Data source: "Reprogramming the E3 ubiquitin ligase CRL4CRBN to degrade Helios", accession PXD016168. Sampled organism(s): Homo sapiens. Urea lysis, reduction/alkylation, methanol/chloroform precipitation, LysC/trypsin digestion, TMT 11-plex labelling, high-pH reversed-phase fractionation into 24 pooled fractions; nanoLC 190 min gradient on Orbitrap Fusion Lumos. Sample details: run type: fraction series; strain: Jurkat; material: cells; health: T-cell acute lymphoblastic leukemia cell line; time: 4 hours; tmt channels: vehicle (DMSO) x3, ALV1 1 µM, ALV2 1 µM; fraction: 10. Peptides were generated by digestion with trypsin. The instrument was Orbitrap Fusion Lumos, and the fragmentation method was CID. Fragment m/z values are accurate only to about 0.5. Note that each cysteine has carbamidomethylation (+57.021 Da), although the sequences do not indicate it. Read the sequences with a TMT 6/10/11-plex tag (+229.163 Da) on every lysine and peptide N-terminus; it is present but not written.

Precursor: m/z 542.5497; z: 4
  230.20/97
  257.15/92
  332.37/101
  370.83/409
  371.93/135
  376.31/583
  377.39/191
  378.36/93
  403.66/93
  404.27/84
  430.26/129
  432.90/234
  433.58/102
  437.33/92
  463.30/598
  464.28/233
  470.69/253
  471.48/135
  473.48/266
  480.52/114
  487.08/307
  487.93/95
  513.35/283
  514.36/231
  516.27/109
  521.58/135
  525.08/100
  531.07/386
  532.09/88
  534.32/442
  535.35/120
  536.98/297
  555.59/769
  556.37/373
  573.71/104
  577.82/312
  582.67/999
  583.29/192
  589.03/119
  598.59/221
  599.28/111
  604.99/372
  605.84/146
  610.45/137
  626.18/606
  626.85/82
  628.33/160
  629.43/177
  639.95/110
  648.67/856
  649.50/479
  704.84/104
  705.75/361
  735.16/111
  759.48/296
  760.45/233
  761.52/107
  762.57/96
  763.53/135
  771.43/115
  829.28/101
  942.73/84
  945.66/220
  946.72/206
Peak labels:
376.31 y1 +K
513.35 y2 +H
487.08 y6^2
555.59 y7^2 +H
370.83 y7^3
604.99 y8^2 +V
648.67 y9^2 +S
704.84 y10^2 +L
430.26 b2 +SI
628.33 b4 +PT
759.48 b5 +M
480.52 b7^2 +LS
598.59 b9^2 +VH
610.45 b4-18
377.39 y1 M+1
Matches:
  SIPTMLSVHAEQMHK: near certain, 99%
PTMs: only the fixed ones
Formula: C89[13C]8H161N23[15N]2O26S2
Explained intensity: 33%
Cleavages seen: 9 of 14
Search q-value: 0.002
Source protein: Mediator of RNA polymerase II transcription subunit 24 (MED24, O75448)
Precursor neutral mass: 2166.170 Da